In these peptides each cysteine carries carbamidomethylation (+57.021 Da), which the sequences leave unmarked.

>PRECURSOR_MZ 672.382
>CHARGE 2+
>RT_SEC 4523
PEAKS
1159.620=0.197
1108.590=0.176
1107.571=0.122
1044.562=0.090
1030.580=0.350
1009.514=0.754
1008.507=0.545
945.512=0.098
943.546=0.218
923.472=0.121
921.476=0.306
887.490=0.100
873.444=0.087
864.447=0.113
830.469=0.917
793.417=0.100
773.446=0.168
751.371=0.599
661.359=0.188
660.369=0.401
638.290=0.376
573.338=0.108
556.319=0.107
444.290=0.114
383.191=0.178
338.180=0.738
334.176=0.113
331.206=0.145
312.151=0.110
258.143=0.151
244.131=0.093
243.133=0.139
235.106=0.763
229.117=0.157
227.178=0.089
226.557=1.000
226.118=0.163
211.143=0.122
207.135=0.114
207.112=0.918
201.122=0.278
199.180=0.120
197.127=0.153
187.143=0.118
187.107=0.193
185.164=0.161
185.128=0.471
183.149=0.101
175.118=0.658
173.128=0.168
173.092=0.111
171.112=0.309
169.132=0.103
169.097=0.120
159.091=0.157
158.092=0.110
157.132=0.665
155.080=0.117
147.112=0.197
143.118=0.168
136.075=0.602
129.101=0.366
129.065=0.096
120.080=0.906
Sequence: ALESLGISLEGVR
P(correct): 99%
Could also be: nothing close
PTMs: none | Formula: C58H102N16O20 | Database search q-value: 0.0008 | Measured neutral mass: 1342.749 Da | Stretches of unproven order: A1-L2, L9-E10, G11-V12
Identified fragments:
y8 830.469
a2 157.132
y1 175.118
b2 185.128
y6 660.369
y10 1030.580
y9 943.546
y11 1159.620
b4-H2O 383.191
y7 773.446
int(SLG) 258.143
y3 331.206
y1-NH3 158.092
y5 573.338

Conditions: Conditions of this sample: material: tomb wall material. Protease for the digest: trypsin. These spectra were measured on Orbitrap Exploris 480.